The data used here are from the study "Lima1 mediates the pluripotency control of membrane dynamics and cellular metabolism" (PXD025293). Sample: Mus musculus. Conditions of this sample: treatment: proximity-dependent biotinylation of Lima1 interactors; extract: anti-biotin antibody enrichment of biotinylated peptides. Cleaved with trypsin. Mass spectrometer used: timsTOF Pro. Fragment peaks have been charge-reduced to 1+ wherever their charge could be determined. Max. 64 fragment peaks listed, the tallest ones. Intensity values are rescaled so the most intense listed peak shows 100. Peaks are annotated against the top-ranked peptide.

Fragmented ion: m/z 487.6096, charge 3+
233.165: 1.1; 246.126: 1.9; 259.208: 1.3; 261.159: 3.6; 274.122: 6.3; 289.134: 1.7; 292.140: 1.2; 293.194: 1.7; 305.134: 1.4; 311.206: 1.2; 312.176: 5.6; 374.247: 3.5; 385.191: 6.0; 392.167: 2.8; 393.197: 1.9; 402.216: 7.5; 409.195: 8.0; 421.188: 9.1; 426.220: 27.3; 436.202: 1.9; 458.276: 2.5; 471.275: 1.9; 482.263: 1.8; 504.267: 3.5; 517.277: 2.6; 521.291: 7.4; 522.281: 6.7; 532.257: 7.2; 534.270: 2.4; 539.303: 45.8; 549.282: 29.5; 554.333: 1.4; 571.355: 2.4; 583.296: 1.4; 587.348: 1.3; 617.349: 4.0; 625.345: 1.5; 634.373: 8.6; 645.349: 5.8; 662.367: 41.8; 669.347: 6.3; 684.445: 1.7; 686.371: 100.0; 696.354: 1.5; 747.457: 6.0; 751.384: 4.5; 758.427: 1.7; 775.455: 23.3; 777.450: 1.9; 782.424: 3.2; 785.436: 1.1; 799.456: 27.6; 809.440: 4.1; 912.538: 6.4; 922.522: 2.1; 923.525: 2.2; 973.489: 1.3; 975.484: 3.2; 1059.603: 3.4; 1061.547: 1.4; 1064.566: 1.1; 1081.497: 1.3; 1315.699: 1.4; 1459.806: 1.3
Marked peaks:
312.176 y2 +HR
426.220 y3 +N
539.303 y4 +I
686.371 y5 +F
799.456 y6 +L
912.538 y7 +L
1059.603 y8 +F
289.134 b2 +KC[+57.0215]
402.216 b3 +I
549.282 b4 +F
662.367 b5 +L
775.455 b6 +L
922.522 b7 +F
409.195 y3-17
521.291 y4-18
522.281 y4-17
669.347 y5-17
782.424 y6-17
1315.699 y10-17
385.191 b3-17
532.257 b4-17
758.427 b6-17
634.373 a5
747.457 a6
233.165 internal-IF-28
246.126 internal-C[+57.0215]I-28
261.159 internal-IF
274.122 internal-C[+57.0215]I
421.188 internal-C[+57.0215]IF
534.270 internal-C[+57.0215]IFL
923.525 b7+i
Call: KC[+57.0215]IFLLFINHR
Confidence in the match: secure, 99%
Other possibilities: nothing close
Modifications: carbamidomethylation on C2
Elemental formula: C69H109N19O14S
Monoisotopic mass: 1459.8122 Da
Error: -3.6 ppm
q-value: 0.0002
Protein: DNA mismatch repair protein Mlh1 (Mlh1, Q9JK91)
Residues: 255-265
Taxon: Mus musculus
Precursor neutral mass: 1459.807 Da